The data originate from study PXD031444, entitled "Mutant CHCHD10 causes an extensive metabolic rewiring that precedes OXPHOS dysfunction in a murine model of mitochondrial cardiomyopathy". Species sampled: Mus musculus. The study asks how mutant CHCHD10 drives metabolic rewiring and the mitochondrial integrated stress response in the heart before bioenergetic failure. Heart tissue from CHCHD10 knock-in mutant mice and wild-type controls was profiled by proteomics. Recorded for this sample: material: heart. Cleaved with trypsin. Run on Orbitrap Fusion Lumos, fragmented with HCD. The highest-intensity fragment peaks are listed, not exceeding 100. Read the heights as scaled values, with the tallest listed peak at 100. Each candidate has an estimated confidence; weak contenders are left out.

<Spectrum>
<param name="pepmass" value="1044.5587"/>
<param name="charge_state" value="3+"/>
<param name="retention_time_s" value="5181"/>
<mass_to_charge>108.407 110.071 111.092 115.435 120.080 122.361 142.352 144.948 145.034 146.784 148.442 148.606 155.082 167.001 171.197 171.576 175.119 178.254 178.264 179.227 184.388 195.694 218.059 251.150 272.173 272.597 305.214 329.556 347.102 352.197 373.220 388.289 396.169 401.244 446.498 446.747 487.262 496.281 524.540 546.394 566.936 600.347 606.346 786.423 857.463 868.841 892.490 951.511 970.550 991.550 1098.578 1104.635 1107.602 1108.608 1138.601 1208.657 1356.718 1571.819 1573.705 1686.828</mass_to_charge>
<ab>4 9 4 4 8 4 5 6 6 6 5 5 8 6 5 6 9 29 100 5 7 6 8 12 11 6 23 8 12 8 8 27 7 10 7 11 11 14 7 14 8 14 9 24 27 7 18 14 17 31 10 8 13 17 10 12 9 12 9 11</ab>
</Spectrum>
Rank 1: K[TMTpro]LGC[Carbamidomethyl]EVLGVSVDSQFTHLAWINTPR
Reliability: confident
Molecular formula: C134[13C]7H224N36[15N]2O40S
Monoisotopic mass: 3130.6558 Da
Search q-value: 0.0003
Source protein: Peroxiredoxin-2 (Prdx2, Q61171)
Measured neutral mass: 3130.654 Da
Stretches of unproven order: K1-L2, G3-E5, G8-F15
Ions assigned: 110.07 (imm. H); 120.08 (imm. F); 175.12 (y1); 272.17 (y2); 305.21 (whole tag); 347.10 (internal GC[Carbamidomethyl]E); 352.20 (internal THL); 373.22 (y3); 446.75 (b5++); 487.26 (y4); 496.28 (b6++); 546.39 (b2); 600.35 (y5); 786.42 (y6); 857.46 (y7); 892.49 (b5); 970.55 (y8); 991.55 (b6); 1104.64 (b7); 1107.60 (y9); 1108.61 (y9 13C); 1208.66 (y10)